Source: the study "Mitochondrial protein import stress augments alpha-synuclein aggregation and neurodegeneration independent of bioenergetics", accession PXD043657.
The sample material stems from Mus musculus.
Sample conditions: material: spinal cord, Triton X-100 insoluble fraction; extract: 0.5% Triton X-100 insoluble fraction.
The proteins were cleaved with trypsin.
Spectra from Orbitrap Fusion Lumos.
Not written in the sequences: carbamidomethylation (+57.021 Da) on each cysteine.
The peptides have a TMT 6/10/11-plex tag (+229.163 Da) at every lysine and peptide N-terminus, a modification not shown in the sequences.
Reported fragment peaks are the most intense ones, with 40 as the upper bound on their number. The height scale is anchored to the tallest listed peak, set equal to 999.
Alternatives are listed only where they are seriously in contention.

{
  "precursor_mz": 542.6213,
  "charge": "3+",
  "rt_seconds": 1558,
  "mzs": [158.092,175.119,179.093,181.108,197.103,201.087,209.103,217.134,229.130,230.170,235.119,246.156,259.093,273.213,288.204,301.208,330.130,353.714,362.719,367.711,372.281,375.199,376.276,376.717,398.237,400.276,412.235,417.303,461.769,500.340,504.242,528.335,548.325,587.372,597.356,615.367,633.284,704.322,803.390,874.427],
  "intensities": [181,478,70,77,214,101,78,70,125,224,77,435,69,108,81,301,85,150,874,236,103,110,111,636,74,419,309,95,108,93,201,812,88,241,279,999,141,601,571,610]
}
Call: AVQSHAVAEEEAR
P(correct): 99%
Matched intensity: 82%
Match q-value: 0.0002
Cleavage: one end was not made by the enzyme
Stretches of unproven order: none
Peak assignments: {"158.092": "y1-17", "175.119": "y1", "181.108": "HA-28 internal", "201.087": "AE internal", "209.103": "HA internal", "229.130": "y2-17", "230.170": "tag ion", "246.156": "y2", "259.093": "EE internal", "273.213": "a1", "301.208": "b1", "330.130": "AEE internal", "367.711": "b5-18^2", "372.281": "a2", "375.199": "y3", "376.717": "b5^2", "400.276": "b2", "412.235": "b6^2", "461.769": "b7^2", "500.340": "a3", "504.242": "y4", "528.335": "b3", "587.372": "a4", "597.356": "b4-18", "615.367": "b4", "633.284": "y5", "704.322": "y6", "803.390": "y7", "874.427": "y8"}